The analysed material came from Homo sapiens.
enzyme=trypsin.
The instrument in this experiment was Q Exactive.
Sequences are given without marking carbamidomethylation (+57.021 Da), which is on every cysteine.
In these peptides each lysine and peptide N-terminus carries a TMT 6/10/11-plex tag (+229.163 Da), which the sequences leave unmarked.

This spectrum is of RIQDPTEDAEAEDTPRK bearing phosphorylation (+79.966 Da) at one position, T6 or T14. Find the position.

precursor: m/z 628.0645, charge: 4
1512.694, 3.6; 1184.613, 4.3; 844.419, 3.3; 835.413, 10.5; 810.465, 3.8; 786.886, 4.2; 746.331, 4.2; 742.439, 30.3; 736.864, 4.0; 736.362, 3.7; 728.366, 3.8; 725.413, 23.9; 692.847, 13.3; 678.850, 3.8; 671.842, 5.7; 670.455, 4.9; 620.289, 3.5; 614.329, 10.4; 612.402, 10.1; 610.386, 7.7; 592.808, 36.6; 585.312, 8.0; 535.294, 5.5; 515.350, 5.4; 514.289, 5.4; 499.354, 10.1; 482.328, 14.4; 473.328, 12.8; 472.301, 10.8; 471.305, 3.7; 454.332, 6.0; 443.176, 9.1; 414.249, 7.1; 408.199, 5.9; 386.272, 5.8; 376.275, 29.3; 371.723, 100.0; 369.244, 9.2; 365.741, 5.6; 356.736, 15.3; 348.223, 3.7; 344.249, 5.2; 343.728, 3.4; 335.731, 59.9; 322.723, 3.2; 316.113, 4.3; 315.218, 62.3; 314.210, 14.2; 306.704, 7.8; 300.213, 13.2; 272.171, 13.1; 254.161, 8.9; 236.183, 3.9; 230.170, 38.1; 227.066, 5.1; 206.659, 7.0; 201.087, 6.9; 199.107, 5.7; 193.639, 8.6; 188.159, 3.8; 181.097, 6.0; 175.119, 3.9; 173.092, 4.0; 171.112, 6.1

It sits on T14: RIQDPTEDAEAEDT(+79.97)PRK. A fit to b7^2+ at 535.294, b8^2+ at 592.808 and b10^2+ at 692.847 is obtained with T14 and not with T6.

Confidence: secure
Ion assignments: 171.112 = internal-PT-CO, 173.092 = internal-AE-CO, 181.097 = internal-PT-H2O, 193.639 = b1^2+, 199.107 = internal-PT, 201.087 = internal-AE, 230.170 = tag ion, 254.161 = internal-PR, 306.704 = y3-NH3^2+, 314.210 = b3^2+, 315.218 = y3^2+, 316.113 = internal-EDA, 356.736 = y4-H3PO4^2+, 371.723 = b4^2+, 376.275 = y1, 386.272 = b1, 414.249 = y5-H3PO4^2+, 443.176 = internal-DPTE, 482.328 = b2-NH3, 499.354 = b2, 514.289 = y7-H3PO4^2+, 515.350 = y2-NH3, 535.294 = b7^2+, 592.808 = b8^2+, 610.386 = b3-NH3, 612.402 = y3-NH3, 614.329 = y9-H3PO4^2+, 671.842 = y10-H3PO4^2+, 692.847 = b10^2+, 725.413 = b4-NH3, 728.366 = b11^2+, 736.362 = y11-H3PO4^2+, 736.864 = y11-H3PO4^2+ isotope, 742.439 = b4, 786.886 = y12-H3PO4^2+, 835.413 = y13-H3PO4^2+, 1184.613 = b8